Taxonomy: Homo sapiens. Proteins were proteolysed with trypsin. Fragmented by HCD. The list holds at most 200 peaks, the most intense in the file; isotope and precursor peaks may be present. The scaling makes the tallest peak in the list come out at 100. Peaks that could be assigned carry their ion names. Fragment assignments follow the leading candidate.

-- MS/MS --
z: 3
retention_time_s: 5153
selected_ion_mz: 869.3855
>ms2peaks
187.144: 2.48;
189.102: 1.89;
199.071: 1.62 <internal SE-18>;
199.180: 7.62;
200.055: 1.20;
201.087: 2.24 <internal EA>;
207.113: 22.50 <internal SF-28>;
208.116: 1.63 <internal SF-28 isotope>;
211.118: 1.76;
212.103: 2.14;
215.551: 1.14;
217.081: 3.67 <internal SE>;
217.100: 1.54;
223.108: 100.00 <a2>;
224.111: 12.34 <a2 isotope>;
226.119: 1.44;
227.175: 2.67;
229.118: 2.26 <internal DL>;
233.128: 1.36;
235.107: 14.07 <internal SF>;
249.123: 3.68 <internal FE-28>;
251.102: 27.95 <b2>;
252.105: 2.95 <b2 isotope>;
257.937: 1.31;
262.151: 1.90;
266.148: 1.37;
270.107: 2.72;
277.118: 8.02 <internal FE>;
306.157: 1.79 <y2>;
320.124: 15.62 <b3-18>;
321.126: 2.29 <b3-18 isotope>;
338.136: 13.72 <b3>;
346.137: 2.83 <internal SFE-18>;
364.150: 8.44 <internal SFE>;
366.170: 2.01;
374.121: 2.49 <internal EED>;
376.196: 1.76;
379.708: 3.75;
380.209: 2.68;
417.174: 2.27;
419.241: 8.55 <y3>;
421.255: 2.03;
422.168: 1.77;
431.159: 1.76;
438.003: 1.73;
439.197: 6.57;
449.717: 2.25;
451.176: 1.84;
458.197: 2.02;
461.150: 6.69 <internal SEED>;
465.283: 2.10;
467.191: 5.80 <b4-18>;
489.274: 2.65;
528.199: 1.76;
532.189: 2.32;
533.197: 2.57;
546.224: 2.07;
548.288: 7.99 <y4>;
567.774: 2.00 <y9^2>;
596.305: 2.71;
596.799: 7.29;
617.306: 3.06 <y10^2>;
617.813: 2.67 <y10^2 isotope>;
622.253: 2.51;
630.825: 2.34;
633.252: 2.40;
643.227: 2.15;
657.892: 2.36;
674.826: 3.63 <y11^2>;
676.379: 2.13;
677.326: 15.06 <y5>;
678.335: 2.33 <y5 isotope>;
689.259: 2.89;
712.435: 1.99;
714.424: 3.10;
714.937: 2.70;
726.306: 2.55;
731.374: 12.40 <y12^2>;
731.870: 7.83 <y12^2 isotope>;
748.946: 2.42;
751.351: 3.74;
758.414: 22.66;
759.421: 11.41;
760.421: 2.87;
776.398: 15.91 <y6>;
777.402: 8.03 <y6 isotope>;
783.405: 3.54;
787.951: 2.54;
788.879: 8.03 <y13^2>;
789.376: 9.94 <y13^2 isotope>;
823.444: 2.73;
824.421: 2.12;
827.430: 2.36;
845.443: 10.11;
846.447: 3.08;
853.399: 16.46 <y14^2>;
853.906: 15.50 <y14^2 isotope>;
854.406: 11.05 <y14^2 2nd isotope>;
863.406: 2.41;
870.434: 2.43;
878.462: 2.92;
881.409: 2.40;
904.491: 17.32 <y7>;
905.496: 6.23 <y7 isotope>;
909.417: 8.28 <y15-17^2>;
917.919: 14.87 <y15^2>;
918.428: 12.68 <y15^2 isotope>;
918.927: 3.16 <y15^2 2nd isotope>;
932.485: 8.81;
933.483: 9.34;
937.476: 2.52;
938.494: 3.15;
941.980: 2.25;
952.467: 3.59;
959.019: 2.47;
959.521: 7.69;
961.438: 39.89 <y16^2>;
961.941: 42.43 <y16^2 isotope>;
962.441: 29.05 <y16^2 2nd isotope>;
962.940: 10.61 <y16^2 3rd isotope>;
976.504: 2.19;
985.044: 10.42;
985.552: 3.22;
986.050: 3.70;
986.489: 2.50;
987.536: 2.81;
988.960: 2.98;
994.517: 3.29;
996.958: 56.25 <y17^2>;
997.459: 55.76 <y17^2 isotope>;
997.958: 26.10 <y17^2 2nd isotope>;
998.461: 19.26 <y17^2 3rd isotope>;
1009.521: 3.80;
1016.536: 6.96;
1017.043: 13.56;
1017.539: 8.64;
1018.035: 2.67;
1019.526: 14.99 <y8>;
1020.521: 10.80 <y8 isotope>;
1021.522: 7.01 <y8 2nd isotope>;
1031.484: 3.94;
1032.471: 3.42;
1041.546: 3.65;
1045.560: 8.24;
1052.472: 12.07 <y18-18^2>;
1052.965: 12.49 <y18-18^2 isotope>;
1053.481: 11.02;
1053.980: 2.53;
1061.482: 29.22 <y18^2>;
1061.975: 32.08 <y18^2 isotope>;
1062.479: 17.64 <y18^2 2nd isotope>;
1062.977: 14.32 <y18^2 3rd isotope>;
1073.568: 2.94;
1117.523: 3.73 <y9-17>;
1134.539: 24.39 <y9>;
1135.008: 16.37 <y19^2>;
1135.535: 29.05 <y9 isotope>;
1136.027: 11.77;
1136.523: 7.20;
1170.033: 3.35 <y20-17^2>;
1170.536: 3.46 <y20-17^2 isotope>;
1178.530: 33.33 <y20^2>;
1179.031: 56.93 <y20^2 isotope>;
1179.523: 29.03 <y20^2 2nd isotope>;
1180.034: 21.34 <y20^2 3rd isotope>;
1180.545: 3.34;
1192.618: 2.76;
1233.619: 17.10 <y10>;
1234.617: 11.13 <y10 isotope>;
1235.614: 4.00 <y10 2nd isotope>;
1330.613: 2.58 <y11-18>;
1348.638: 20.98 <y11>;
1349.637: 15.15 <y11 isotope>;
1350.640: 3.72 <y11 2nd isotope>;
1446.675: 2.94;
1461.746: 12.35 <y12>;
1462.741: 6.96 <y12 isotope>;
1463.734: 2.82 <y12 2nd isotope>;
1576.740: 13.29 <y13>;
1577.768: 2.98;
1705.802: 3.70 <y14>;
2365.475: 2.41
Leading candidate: SYSFEASEEDLDVDDKVEELMR
Posterior probability: 0.99
PTMs: none
Calculated monoisotopic mass: 2605.1378 Da
Matched intensity: 77%
Bonds covered: 19 of 21
Species: Homo sapiens